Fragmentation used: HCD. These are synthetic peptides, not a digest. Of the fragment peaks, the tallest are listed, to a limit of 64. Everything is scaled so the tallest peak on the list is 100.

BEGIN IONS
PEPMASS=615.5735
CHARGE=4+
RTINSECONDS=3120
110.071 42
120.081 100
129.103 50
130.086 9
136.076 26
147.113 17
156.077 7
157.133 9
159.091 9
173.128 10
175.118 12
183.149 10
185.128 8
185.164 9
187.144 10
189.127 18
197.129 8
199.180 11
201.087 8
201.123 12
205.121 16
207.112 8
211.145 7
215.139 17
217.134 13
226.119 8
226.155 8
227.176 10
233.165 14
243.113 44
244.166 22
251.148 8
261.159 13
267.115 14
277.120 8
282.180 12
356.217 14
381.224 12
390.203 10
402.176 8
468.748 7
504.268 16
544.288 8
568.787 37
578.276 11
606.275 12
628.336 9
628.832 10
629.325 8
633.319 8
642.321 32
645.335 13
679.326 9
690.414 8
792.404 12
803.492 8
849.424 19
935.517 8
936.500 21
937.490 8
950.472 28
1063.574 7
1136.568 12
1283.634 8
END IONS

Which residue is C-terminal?
Lysine (K)

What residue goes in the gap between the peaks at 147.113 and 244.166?
The match is proline (P): gap 97.053, residue mass 97.053.

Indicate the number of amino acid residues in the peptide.
A total of 21 residues.

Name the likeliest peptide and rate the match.
NKENHSLIAEFILTGFTYHPK
Est. probability: 0.99

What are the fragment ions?
147.11 y1 | 244.17 y2 | 381.22 y3 | 544.29 y4 | 645.34 y5 | 792.40 y6 | 849.42 y7 | 950.47 y8 | 468.75 b8^2 | 504.27 b9^2 | 1136.57 b10 | 568.79 b10^2 | 1283.63 b11 | 642.32 b11^2 | 129.10 y1-H2O | 130.09 y1-NH3 | 226.16 y2-H2O | 226.12 b2-NH3 | 633.32 b11-H2O^2 | 157.13 int. IA-CO | 173.13 int. SL-CO | 185.13 int. IA | 187.14 int. LT-CO | 197.13 int. LT-H2O | 199.18 int. LI-CO | 201.09 int. AE | 201.12 int. SL | 215.14 int. LT | 227.18 int. LI | 233.17 int. FI-CO | 261.16 int. FI | 277.12 int. EF | 390.20 int. EFI | 402.18 int. TYH | 110.07 imm(H) | 120.08 imm(F) | 136.08 imm(Y)

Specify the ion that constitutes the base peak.
m/z 120.081 represents imm(F), namely the immonium ion of phenylalanine.

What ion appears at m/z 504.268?
mz=504.268; ion=b9^2; description=the first 9 residues (NKENHSLIA), charge 2+

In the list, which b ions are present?
b8, b9, b10 and b11.

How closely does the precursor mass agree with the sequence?
A theoretical m/z of 615.5734 puts the error at +0.2 ppm.